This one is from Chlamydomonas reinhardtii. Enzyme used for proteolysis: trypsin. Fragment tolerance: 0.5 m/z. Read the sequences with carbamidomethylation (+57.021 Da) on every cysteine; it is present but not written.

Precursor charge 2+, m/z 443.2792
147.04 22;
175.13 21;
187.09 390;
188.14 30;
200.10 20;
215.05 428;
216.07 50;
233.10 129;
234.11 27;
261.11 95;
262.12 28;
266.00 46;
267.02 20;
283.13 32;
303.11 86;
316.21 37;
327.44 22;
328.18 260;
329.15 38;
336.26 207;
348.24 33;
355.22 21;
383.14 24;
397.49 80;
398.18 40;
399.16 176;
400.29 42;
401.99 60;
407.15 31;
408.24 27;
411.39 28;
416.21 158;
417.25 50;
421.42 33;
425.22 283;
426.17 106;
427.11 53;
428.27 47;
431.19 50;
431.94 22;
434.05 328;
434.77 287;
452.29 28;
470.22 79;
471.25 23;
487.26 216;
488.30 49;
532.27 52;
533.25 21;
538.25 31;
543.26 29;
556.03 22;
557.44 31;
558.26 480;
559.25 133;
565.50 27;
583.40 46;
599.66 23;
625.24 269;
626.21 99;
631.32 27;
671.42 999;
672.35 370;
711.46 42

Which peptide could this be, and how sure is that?
TLLAALQR
Estimated confidence: secure

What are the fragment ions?
175.13 (y1), 303.11 (y2), 416.21 (y3), 487.26 (y4), 558.26 (y5), 671.42 (y6), 336.26 (y6 2+), 215.05 (b2), 328.18 (b3), 399.16 (b4), 583.40 (b6), 711.46 (b7), 398.18 (y3-H2O), 452.29 (b5-H2O), 187.09 (a2), 434.05 (precursor-H2O 2+), 400.29 (b4 iso1), 417.25 (y3 iso1), 488.30 (y4 iso1), 559.25 (y5 iso1), 672.35 (y6 iso1)

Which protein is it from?
Peptidase S59 domain-containing protein (CHLRE_02g086887v5, A0A2K3E0Z7), residues 1707 to 1714.

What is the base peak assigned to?
The identity of the m/z 671.42 peak is y6: the last 6 residues (LAALQR), charge 1+.